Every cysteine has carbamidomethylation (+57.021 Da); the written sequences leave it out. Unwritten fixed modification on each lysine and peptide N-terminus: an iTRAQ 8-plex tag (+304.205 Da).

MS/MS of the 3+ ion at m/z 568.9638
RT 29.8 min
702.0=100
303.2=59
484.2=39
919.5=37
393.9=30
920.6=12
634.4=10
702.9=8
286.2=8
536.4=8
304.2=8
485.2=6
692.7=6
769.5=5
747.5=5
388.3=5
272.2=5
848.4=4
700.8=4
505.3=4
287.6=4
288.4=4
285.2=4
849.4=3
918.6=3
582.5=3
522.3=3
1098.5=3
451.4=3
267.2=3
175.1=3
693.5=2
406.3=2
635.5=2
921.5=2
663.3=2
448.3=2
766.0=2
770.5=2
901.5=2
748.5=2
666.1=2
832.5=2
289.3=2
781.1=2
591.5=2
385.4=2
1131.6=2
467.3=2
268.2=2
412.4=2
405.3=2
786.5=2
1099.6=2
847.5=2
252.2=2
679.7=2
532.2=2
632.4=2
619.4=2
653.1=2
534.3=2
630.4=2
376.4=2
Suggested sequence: TVELGDPDRDQR
Confidence: 0.99
Mods: only the fixed ones | Elemental formula: C63[13C]7H117N22[15N]O26 | Error: -2.9 ppm | Share of listed intensity explained: 62% | Bonds covered: 8 of 11 | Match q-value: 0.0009 | Residues the ladder does not order: G5-D6, P7-D8, R9-D10
Fragment assignments:
y1 175.1
y2 303.2
y6^2 393.9
y9^2 536.4
b1 406.3
b2 505.3
b3 634.4
b4 747.5
b6 919.5
b8 1131.6
b10^2 702.0
b11^2 766.0
y2-18 285.2
y2-17 286.2
b4 M+1 748.5
b6 M+1 920.6

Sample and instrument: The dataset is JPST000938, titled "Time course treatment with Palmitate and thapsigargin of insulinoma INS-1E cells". The sample was taken from Rattus rattus. Recorded for this sample: material: INS-1E insulinoma cells; strain: INS-1E. Digestion was done with trypsin. Run on LTQ Orbitrap Velos, fragmented with CID. The fragment scans are low resolution (about ±0.5 m/z).